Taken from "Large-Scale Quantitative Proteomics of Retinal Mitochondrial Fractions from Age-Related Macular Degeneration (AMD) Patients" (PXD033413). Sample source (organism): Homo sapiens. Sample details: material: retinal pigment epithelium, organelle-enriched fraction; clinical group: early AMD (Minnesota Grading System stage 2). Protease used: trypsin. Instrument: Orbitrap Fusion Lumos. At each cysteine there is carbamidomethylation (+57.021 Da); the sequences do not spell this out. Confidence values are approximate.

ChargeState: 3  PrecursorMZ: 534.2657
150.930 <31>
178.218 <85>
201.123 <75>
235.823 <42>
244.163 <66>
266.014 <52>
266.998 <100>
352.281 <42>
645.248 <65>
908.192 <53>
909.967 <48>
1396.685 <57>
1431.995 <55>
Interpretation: SILPFEAVVCM(+15.99)YR (tentative)
Neutral mass: 1599.775 Da
Fragment matches:
* 201.12 = b2+
* 645.25 = y4+